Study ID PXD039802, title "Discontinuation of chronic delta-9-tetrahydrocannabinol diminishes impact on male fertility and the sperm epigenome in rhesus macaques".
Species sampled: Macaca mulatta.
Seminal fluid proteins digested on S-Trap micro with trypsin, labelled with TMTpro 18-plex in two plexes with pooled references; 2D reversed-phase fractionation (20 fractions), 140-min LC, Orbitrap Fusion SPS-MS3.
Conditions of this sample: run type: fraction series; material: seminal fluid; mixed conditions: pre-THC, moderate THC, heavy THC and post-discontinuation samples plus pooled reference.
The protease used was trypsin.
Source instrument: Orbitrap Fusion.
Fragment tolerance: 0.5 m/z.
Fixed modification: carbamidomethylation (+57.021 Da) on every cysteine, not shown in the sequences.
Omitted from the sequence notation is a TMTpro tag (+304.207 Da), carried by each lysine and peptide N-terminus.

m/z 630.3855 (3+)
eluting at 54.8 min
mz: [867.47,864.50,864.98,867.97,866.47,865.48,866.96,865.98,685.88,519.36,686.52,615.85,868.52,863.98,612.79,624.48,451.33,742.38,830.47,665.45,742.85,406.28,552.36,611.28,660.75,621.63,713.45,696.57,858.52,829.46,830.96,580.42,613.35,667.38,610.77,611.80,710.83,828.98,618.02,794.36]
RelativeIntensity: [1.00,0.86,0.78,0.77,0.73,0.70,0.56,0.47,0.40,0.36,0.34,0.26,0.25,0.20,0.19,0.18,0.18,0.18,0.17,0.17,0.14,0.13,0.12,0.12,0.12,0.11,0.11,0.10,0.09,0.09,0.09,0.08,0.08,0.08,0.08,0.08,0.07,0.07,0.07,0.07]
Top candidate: TLPPPREELTK
Estimated confidence: 0.99
Alternatives: -
Mods: only the fixed ones
Intensity explained: 20%
Measured neutral mass: 1888.135 Da
Termini: one end was not made by the enzyme
Order not shown by the fragments: P5-E7
Fragment annotation: b1 (406.28); y1 (451.33); b2 (519.36); y2 (552.36); b8²⁺ (612.79); precursor-H2O³⁺ (624.48); y3 (665.45); y9²⁺ (685.88); b10-H2O²⁺ (710.83); b4 (713.45); y10²⁺ (742.38); y4 (794.36)